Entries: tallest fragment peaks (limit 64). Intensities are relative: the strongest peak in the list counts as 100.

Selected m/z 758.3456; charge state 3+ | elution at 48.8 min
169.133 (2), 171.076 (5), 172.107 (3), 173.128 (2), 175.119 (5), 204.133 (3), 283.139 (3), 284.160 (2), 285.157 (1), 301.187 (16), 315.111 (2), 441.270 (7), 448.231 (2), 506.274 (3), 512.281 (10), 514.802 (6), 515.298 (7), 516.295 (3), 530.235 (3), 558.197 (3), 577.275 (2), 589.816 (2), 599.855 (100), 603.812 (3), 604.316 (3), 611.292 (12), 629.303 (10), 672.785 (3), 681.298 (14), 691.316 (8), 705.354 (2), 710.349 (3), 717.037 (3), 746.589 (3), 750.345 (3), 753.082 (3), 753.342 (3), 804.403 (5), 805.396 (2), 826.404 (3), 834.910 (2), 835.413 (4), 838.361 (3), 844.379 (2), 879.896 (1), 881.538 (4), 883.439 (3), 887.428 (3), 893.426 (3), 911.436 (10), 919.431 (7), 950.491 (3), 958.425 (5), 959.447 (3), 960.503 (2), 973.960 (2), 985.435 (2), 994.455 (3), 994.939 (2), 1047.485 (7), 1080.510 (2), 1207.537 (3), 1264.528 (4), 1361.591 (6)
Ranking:
- SGFHTVPGQPGC(+57.02)QDINEC(+57.02)LR with an M+1 precursor (confidence 90%)
Modified residues: carbamidomethylation on C12 and carbamidomethylation on C18
Calculated mass: 2271.0161 Da
Share of listed intensity explained: 30%
Bonds covered: 11 of 19
From protein: Prolow-density lipoprotein receptor-related protein 1 (LRP1, Q07954)
Taxon: Homo sapiens
Measured neutral mass: 2272.015 Da (M+1 peak)
Residues the ladder does not order: S1-T5, P7-Q9, G11-C12, C18-L19
Fragment annotation: y1 +R (175.119), y3 +C(+57.02)L (448.231), y4 +E (577.275), y5 +N (691.316), y6 +I (804.403), y7 +D (919.431), y8 +Q (1047.485), y10 +GC(+57.02) (1264.528), y11 +P (1361.591), y11++ (681.298), b5 (530.235), b6 +V (629.303), b9 +PGQ (911.436), y11-NH3++ (672.785), b6-H2O (611.292), b9-H2O (893.426), a9 (883.439), int PGQ (283.139), int PGC(+57.02) (315.111), int PGC(+57.02)QD (558.197)

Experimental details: The material is from Homo sapiens. The sample: material: lung tissue; clinical group: lung adenocarcinoma tumor; method: nanoLC-MS/MS, Q Exactive Plus, data-dependent, label-free. The digestion used trypsin. How were the ions fragmented? By HCD.